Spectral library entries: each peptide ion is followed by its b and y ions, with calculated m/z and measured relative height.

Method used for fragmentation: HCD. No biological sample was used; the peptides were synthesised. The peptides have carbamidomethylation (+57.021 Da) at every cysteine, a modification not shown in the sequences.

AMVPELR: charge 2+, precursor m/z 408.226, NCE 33
175.119 : 0.216 "y1"
203.085 : 0.495 "b2"
257.653 : 0.224 "y4^2"
288.203 : 0.462 "y2"
302.153 : 0.013 "b3"
307.187 : 0.008 "y5^2"
417.246 : 0.090 "y3"
514.298 : 1.000 "y4"
613.367 : 0.287 "y5"
744.407 : 0.026 "y6"

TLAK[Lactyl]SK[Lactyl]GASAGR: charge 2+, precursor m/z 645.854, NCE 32
175.119 : 1.000 "y1"
215.139 : 0.343 "b2"
232.140 : 0.068 "y2"
303.178 : 0.041 "y3"
390.210 : 0.142 "y4"
403.212 : 0.078 "y8^2"
461.247 : 0.069 "y5"
486.292 : 0.059 "b4"
494.769 : 0.035 "b9^2"
503.270 : 0.150 "y9^2"
518.268 : 0.386 "y6"
530.288 : 0.009 "b10^2"
538.788 : 0.141 "y10^2"
573.324 : 0.069 "b5"
595.330 : 0.017 "y11^2"
718.384 : 0.140 "y7"
773.440 : 0.004 "b6"
805.416 : 0.571 "y8"
830.462 : 0.010 "b7"
1005.532 : 0.198 "y9"
1076.569 : 0.348 "y10"
1189.654 : 0.010 "y11"

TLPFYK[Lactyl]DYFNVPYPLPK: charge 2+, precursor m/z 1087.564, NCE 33
147.113 : 0.123 "y1"
215.139 : 0.128 "b2"
244.166 : 1.000 "y2"
312.192 : 0.050 "b3"
357.250 : 0.050 "y3"
454.302 : 0.720 "y4"
459.260 : 0.015 "b4"
617.366 : 0.086 "y5"
622.324 : 0.008 "b5"
624.303 : 0.022 "b9^2"
681.324 : 0.006 "b10^2"
714.419 : 0.931 "y6"
779.385 : 0.008 "b12^2"
813.487 : 0.131 "y7"
927.530 : 0.131 "y8"
937.467 : 0.012 "b7"
980.498 : 0.035 "y15^2"
1074.598 : 0.177 "y9"
1100.530 : 0.015 "b8"
1237.662 : 0.180 "y10"
1247.598 : 0.117 "b9"
1352.688 : 0.287 "y11"
1552.805 : 0.148 "y12"
1715.868 : 0.095 "y13"
1862.936 : 0.020 "y14"
1959.989 : 0.016 "y15"

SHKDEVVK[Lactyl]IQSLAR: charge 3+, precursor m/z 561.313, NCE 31
175.119 : 0.349 "y1"
180.124 : 0.033 "y3^2"
223.640 : 0.002 "y4^2"
225.098 : 0.177 "b2"
246.156 : 0.104 "y2"
287.669 : 0.025 "y5^2"
348.669 : 0.088 "b6^2"
353.193 : 0.123 "b3"
359.240 : 0.126 "y3"
398.203 : 0.106 "b7^2"
444.269 : 0.074 "y7^2"
446.272 : 0.525 "y4"
468.220 : 0.131 "b4"
493.803 : 0.008 "y8^2"
498.261 : 0.213 "b8^2"
543.338 : 0.638 "y9^2"
554.803 : 0.049 "b9^2"
574.331 : 0.862 "y5"
597.263 : 0.096 "b5"
618.833 : 0.015 "b10^2"
665.372 : 0.007 "y11^2"
687.415 : 0.866 "y6"
696.331 : 0.310 "b6"
718.891 : 0.180 "b12^2"
729.420 : 0.060 "y12^2"
795.400 : 0.243 "b7"
887.531 : 0.369 "y7"
986.599 : 0.018 "y8"
995.516 : 1.000 "b8"
1108.600 : 0.023 "b9"
1329.737 : 0.002 "y11"

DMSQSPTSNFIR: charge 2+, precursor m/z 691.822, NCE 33
175.119 : 0.304 "y1"
247.075 : 0.222 "b2"
288.203 : 0.060 "y2"
334.107 : 0.066 "b3"
417.727 : 0.084 "y7^2"
435.271 : 0.030 "y3"
461.243 : 0.010 "y8^2"
462.165 : 0.020 "b4"
549.197 : 0.043 "b5"
549.314 : 0.054 "y4"
636.346 : 0.083 "y5"
737.394 : 0.078 "y6"
834.447 : 1.000 "y7"
921.479 : 0.712 "y8"
1049.537 : 0.126 "y9"
1136.569 : 0.190 "y10"

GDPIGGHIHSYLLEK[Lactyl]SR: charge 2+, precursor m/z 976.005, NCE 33
175.119 : 0.094 "y1"
262.151 : 0.064 "y2"
270.108 : 0.087 "b3"
383.193 : 0.012 "b4"
440.214 : 0.023 "b5"
462.267 : 0.059 "y3"
497.235 : 0.030 "b6"
591.310 : 0.084 "y4"
602.820 : 0.024 "y9^2"
624.312 : 0.011 "b12^2"
634.294 : 0.233 "b7"
659.362 : 0.014 "y10^2"
704.394 : 0.119 "y5"
727.891 : 0.073 "y11^2"
747.378 : 0.166 "b8"
756.402 : 0.051 "y12^2"
784.913 : 0.237 "y13^2"
817.478 : 0.110 "y6"
841.455 : 0.038 "y14^2"
884.437 : 0.060 "b9"
889.981 : 1.000 "y15^2"
947.495 : 0.012 "y16^2"
971.469 : 0.030 "b10"
980.541 : 0.179 "y7"
1067.573 : 0.513 "y8"
1134.533 : 0.016 "b11"
1204.632 : 0.963 "y9"
1247.617 : 0.025 "b12"
1317.716 : 0.366 "y10"
1360.701 : 0.021 "b13"
1454.775 : 0.057 "y11"
1489.743 : 0.013 "b14"
1511.797 : 0.049 "y12"
1568.818 : 0.162 "y13"
1681.902 : 0.025 "y14"

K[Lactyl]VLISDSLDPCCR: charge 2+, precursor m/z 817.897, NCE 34
175.119 : 0.221 "y1"
300.192 : 1.000 "b2"
413.276 : 0.808 "b3"
526.360 : 0.058 "b4"
1022.403 : 0.128 "y8"